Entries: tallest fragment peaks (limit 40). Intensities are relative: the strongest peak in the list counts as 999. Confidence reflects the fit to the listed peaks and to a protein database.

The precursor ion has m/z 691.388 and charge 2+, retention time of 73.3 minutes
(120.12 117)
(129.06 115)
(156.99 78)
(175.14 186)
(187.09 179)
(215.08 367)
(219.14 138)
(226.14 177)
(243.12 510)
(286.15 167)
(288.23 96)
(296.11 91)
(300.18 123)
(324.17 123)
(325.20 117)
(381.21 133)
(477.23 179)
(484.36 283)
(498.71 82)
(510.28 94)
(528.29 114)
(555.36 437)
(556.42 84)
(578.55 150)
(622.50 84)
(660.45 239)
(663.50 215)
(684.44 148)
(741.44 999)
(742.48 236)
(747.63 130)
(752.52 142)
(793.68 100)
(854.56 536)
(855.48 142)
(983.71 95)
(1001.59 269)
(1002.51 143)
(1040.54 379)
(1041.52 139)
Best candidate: ELVGELGEAPLVR 0.99
Mods: none; Elemental formula: C61H104N16O20; Calculated monoisotopic mass: 1380.7613 Da; Explained intensity: 65%; Backbone bonds with an ion: 9 of 12
Peak annotations:
(120.12 117) "n/a"
(129.06 115) "n/a"
(156.99 78) "y1-H2O"
(175.14 186) "y1"
(187.09 179) "n/a"
(215.08 367) "a2"
(219.14 138) "n/a"
(226.14 177) "b2-NH3"
(243.12 510) "b2"
(286.15 167) "n/a"
(288.23 96) "n/a"
(296.11 91) "n/a"
(300.18 123) "n/a"
(324.17 123) "b3-H2O"
(325.20 117) "n/a"
(381.21 133) "b4-H2O"
(477.23 179) "n/a"
(484.36 283) "y4"
(498.71 82) "n/a"
(510.28 94) "b5-H2O"
(528.29 114) "b5"
(555.36 437) "y5"
(556.42 84) "y5+i"
(578.55 150) "n/a"
(622.50 84) "n/a"
(660.45 239) "n/a"
(663.50 215) "n/a"
(684.44 148) "y6"
(741.44 999) "y7"
(742.48 236) "y7+i"
(747.63 130) "n/a"
(752.52 142) "n/a"
(793.68 100) "n/a"
(854.56 536) "y8"
(855.48 142) "y8+i"
(983.71 95) "y9"
(1001.59 269) "n/a"
(1002.51 143) "n/a"
(1040.54 379) "y10"
(1041.52 139) "y10+i"

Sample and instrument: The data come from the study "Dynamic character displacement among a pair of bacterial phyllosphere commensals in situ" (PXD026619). Species listed for the study: Rhizobium sp. Leaf68 and Sphingomonas sp. Leaf257. The proteins had been digested by trypsin. The measurements used Orbitrap Fusion as the mass spectrometer and HCD for fragmentation. Fragments were measured at unit resolution, so match them within 0.5 m/z.